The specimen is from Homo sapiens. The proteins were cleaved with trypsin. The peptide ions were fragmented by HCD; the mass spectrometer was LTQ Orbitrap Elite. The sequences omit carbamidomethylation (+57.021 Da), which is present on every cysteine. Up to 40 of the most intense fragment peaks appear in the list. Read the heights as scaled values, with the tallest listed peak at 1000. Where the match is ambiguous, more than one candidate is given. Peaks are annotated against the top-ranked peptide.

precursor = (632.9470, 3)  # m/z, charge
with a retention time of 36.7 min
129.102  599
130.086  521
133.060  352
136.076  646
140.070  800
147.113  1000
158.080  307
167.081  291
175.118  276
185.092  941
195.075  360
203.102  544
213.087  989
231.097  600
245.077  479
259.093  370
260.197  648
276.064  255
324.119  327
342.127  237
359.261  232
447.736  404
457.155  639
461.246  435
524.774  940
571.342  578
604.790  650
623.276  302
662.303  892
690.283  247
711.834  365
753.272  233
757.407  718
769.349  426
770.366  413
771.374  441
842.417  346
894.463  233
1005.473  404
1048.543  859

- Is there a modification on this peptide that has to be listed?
  No, nothing to report.

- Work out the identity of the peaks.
  147.11 is y1, 260.20 is y2, 359.26 is y3, 571.34 is y5, 757.41 is y7, 894.46 is y8, 447.74 is y8^2, 1048.54 is y10, 524.77 is y10^2, 604.79 is y11^2, 662.30 is y12^2, 711.83 is y13^2, 769.35 is y14^2, 231.10 is b2, 129.10 is y1-18, 130.09 is y1-17, 213.09 is b2-18, 342.13 is b3-18, 457.16 is b4-18, 203.10 is a2, 245.08 is int. ED, 276.06 is int. DC

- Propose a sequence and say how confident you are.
  ETEDVDCPGHGEPDVLK (prob. 99%)

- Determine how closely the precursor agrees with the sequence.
  Theoretical m/z = 632.9475, thus error = -0.8 ppm.

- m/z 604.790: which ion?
  The identity of the m/z 604.790 peak is y11^2: the last 11 residues (CPGHGEPDVLK), charge 2+.

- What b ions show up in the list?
  b2.